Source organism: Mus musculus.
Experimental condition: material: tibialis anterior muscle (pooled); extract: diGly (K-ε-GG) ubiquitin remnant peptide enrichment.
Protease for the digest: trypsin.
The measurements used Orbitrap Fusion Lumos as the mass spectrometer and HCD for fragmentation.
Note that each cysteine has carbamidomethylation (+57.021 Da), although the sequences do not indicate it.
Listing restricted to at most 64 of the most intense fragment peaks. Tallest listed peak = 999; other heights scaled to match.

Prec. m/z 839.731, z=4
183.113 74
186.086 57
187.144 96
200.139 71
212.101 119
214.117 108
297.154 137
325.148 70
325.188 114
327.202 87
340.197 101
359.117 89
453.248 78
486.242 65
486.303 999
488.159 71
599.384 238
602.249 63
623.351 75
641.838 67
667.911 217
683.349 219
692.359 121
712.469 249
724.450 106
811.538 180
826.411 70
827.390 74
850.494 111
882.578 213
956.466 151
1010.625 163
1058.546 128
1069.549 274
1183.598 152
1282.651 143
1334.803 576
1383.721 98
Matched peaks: 486.303 [y3+]; 599.384 [y4+]; 712.469 [y5+]; 811.538 [y6+]; 882.578 [y7+]; 1010.625 [y8+]; 1334.803 [y11+]; 667.911 [y11++]; 724.450 [y12++]; 359.117 [b3+]; 488.159 [b4+]; 956.466 [b8+]; 1069.549 [b9+]; 1183.598 [b11+]; 1282.651 [b12+]; 641.838 [b12++]; 1383.721 [b13+]; 692.359 [b13++]; 683.349 [b13-H2O++]; 186.086 [internal-QG]; 212.101 [internal-PN]; 214.117 [internal-GGV]; 325.188 [internal-LPN]; 327.202 [internal-LGGV]; 340.197 [internal-PK(+114.04)]; 453.248 [internal-PNIQ]; 623.351 [internal-PNIQAV]
ID: NDEELNKLLGGVTIAQGGVLPNIQAVLLPK(+114.04)K
Conf.: 0.99
Calculated monoisotopic mass: 3354.8875 Da
Share of listed intensity explained: 84%
Bonds covered: 15 of 30
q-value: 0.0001
Neutral mass: 3354.895 Da